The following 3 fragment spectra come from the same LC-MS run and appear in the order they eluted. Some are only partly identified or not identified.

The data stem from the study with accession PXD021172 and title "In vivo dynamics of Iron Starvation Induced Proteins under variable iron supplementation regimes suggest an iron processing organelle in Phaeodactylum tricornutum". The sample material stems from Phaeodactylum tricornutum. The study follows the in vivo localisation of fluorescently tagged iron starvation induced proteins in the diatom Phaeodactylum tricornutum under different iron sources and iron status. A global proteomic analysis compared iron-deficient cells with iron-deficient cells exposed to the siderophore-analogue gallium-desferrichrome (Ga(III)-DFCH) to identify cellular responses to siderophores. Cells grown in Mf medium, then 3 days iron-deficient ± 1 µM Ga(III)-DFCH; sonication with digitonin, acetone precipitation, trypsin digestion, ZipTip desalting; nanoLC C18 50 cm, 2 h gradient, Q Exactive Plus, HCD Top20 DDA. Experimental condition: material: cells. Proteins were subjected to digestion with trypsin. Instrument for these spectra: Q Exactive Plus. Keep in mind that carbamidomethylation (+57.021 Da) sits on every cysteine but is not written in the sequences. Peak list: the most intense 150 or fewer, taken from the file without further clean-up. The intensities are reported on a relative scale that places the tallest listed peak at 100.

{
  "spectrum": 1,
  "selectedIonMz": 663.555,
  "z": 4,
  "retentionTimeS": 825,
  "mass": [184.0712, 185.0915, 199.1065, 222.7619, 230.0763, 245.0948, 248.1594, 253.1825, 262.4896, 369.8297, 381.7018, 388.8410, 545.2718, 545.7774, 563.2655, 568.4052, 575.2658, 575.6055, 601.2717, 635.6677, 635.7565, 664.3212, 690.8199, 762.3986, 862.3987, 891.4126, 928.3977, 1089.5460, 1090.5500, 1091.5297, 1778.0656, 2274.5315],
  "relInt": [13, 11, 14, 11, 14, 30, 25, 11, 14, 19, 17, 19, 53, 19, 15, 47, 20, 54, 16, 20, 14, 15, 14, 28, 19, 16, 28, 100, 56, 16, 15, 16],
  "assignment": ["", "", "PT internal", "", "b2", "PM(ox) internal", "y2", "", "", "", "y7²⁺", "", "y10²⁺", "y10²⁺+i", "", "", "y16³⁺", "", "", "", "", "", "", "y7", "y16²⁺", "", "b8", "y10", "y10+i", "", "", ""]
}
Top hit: NDQDKPTEPM(ox)STTTPTEGAKEETK - 60%
Observed mass: 2650.191 Da

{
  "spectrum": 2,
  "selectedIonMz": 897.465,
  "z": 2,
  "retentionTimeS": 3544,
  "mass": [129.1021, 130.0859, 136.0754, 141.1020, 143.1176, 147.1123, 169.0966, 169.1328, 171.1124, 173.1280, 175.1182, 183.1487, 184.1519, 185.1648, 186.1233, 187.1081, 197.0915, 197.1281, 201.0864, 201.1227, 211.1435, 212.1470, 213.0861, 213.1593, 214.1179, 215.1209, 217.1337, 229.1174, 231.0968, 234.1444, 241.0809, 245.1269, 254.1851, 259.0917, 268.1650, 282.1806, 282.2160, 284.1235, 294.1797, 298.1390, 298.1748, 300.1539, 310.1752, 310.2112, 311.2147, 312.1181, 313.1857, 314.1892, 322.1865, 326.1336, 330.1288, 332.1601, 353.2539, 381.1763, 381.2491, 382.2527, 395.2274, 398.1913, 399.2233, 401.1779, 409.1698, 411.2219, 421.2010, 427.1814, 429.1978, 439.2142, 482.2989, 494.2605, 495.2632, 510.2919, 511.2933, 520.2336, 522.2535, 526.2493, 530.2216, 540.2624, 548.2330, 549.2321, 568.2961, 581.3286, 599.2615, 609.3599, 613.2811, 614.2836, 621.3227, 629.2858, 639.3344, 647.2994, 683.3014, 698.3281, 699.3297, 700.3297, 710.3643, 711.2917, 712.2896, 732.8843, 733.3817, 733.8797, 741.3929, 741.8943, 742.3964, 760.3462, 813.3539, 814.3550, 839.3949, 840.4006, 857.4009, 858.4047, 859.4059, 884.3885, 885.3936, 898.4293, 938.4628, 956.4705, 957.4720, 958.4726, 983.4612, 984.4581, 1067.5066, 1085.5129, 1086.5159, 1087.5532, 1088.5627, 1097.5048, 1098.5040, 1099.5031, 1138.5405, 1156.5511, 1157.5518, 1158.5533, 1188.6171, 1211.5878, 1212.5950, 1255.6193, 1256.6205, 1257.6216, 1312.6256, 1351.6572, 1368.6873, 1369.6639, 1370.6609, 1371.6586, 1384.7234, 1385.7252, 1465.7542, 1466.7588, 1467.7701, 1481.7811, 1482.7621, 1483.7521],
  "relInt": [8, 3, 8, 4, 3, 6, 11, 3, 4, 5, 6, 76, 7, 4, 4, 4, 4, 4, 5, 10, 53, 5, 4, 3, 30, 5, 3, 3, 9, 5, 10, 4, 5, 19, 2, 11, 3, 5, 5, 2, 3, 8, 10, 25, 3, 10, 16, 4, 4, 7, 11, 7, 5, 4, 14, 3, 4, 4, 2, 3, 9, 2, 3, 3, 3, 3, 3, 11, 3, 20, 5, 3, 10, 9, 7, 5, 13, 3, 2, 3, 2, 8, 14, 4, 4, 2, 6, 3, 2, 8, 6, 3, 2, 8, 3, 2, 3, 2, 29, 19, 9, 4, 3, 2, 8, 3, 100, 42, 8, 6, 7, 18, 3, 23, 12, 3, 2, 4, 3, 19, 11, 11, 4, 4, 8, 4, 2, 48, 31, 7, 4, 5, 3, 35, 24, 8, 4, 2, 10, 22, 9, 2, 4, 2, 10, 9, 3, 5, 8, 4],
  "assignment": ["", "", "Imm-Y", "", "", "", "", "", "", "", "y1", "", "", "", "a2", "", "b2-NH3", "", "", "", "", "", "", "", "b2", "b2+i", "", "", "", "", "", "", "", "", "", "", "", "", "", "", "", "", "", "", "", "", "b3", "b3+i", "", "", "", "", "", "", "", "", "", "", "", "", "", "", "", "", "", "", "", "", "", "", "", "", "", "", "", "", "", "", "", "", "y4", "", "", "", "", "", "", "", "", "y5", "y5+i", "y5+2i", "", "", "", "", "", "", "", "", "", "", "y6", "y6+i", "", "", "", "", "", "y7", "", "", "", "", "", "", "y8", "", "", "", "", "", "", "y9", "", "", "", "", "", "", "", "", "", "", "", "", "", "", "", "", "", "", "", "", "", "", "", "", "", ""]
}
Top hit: VNVIGTLNVADVCYTR - 90%
Monoisotopic mass: 1792.9142 Da
Protein match: RmlD-like substrate binding domain-containing protein (PHATRDRAFT_23281, B7GAV2)
Organism: Phaeodactylum tricornutum
Observed mass: 1792.915 Da

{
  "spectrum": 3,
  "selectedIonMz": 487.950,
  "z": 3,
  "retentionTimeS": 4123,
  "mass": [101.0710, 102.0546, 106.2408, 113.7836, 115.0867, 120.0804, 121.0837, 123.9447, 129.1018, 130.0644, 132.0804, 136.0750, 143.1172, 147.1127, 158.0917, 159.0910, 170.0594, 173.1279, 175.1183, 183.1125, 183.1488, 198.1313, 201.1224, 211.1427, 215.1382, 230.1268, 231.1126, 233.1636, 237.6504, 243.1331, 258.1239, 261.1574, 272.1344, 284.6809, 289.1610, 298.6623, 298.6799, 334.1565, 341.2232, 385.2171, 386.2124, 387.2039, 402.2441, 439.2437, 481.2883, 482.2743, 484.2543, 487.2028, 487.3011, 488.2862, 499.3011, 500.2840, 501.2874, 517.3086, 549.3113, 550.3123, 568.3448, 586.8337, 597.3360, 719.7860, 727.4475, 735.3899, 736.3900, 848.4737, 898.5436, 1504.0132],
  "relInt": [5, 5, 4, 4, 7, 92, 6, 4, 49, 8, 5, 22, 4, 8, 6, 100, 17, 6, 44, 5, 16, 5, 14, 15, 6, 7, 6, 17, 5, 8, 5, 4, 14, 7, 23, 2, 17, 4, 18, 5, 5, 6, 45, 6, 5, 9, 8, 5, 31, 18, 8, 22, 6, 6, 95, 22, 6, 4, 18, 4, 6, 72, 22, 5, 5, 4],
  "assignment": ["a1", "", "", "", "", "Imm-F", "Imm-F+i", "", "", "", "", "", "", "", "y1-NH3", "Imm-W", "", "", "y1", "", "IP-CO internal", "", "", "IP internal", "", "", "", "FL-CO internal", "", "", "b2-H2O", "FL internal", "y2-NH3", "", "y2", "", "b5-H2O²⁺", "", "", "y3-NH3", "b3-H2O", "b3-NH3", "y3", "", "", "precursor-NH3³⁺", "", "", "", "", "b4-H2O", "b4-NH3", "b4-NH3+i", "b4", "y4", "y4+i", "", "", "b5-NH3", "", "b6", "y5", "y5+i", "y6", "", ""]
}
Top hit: QFKIPLWFLNR - 99%
Monoisotopic mass: 1460.8292 Da
Protein match: 40S ribosomal protein S18 (PHATRDRAFT_30486, B7GB86)
Organism: Phaeodactylum tricornutum
Observed mass: 1460.828 Da